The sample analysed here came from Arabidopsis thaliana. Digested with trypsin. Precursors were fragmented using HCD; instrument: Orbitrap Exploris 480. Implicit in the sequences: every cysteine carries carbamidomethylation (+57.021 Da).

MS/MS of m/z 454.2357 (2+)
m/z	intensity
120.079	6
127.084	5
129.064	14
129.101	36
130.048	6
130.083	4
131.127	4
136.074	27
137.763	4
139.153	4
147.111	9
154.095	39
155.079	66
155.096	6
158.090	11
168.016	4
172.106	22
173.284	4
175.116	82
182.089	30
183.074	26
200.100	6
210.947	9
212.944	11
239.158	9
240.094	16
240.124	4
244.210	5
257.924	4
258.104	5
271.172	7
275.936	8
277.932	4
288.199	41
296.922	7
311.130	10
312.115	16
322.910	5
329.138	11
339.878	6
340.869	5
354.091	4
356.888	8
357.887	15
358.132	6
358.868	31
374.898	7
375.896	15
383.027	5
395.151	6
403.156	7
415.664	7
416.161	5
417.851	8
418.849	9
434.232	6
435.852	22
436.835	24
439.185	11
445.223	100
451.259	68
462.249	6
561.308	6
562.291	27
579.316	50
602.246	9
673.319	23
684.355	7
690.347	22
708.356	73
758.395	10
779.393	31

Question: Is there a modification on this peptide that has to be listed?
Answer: None to report.

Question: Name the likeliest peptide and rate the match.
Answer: QAEQYLR
Confidence in the match: confident, 99%

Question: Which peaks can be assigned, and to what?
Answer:
136.074 imm. Y
158.090 y(1)-NH3
172.106 a(2)
175.116 y(1)
182.089 b(2)-H2O
183.074 b(2)-NH3
200.100 b(2)
240.094 int. EQ-H2O
258.104 int. EQ
271.172 y(2)-NH3
288.199 y(2)
311.130 b(3)-H2O
312.115 b(3)-NH3
329.138 b(3)
434.232 y(3)-NH3
439.185 b(4)-H2O
445.223 prec-H2O++
451.259 y(3)
561.308 y(4)-H2O
562.291 y(4)-NH3
579.316 y(4)
602.246 b(5)-H2O
690.347 y(5)-H2O
708.356 y(5)
779.393 y(6)

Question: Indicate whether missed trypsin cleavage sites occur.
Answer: Missed cleavages: none.